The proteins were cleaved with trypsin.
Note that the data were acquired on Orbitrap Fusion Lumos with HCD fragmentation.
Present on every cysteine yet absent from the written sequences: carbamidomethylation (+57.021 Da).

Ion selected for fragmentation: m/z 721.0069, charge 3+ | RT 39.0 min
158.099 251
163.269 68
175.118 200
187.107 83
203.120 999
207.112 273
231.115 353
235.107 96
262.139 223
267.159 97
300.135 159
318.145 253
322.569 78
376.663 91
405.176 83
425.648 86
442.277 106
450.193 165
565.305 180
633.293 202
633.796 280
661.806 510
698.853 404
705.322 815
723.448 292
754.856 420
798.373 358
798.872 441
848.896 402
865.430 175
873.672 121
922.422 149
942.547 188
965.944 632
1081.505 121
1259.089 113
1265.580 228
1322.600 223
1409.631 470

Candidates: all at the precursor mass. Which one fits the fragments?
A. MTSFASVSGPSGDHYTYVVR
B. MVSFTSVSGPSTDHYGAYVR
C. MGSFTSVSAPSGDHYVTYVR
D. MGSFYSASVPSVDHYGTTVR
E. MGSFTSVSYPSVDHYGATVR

B

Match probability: 0.99
Fragment matches: y1 at 175.118, y5 at 565.305, y7 at 865.430, y9 at 1081.505, y11 at 1265.580, y11^2 at 633.293, y12 at 1322.600, y12^2 at 661.806, y13 at 1409.631, y13^2 at 705.322, y14^2 at 754.856, y15^2 at 798.373, y16^2 at 848.896, y17^2 at 922.422, y18^2 at 965.944, b2 at 231.115, b3 at 318.145, b3-18 at 300.135, a2 at 203.120, internal VS at 187.107, internal SF-28 at 207.112, internal SF at 235.107, y11^2 13C at 633.796, y15^2 13C at 798.872